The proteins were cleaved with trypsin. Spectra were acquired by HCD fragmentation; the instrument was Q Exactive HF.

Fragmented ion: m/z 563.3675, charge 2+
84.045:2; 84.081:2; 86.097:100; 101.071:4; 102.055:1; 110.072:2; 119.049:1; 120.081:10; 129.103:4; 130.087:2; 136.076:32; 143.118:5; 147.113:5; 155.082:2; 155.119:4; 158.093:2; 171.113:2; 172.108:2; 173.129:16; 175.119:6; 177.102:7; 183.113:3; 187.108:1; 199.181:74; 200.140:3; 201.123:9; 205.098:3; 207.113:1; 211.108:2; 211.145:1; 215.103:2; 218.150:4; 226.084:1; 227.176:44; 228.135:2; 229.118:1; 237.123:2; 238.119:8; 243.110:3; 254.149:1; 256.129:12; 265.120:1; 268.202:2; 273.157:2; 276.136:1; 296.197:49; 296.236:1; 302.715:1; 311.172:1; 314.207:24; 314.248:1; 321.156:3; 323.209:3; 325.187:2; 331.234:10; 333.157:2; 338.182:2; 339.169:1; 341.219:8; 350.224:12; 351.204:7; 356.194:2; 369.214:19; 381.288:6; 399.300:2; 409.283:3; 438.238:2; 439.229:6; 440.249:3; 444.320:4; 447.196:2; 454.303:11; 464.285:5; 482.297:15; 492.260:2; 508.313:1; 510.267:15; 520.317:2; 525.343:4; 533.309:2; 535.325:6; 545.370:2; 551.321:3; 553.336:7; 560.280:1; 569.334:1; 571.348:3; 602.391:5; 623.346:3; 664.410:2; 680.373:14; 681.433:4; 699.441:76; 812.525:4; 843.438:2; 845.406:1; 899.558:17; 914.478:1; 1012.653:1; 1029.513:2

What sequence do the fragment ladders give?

Converting the precursor at m/z 563.3675 (2+) to neutral mass gives 1124.720 Da.

For the y series, read from the C-terminus and start from water plus a proton (19.018):
y1 147.113: +128.095 = K
y2 218.150: +71.037 = A
y3 331.234: +113.084 = L/I
y4 444.320: +113.086 = L/I
y5 545.370: +101.050 = T
y6 602.391: +57.021 = G
y7 699.441: +97.050 = P
y8 812.525: +113.084 = L/I
y9 899.558: +87.033 = S
Remainder from the last y ion to MH+: 226.17 = maybe L/I + L/I

b series, N-terminal residue first, counted from a proton (1.007):
b2 227.176: +226.169 = maybe L/I + L/I
b3 314.207: +87.031 = S

Reading, N- to C-terminus: <gap 226.169>SLPGTLLAK (unresolved stretches are given as masses). Leu and Ile weigh the same, so both are written L.

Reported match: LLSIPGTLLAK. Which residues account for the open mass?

226.169 = LL (calculated 226.168)
Peptide mass: 1124.717 Da (calculated).

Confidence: very high, 99%
Interpreted peaks:
y1	147.11
y2	218.15
y3	331.23
y4	444.32
y5	545.37
y6	602.39
y7	699.44
y7^2	350.22
y8	812.53
y9	899.56
b2	227.18
b3	314.21
y1-H2O	129.10
y1-NH3	130.09
y2-H2O	200.14
y2-NH3	201.12
y7-H2O	681.43
y7-H2O^2	341.22
b3-H2O	296.20
b4-H2O	409.28
b7-H2O	664.41
a2	199.18
int. PG	155.08
int. IP	211.15
int. PGT-H2O	238.12
int. PGT	256.13
int. IPGT	369.21
int. PGTLL	482.30
int. PGTLLA	553.34
imm(K-NH3)	84.08
imm(L/I)	86.10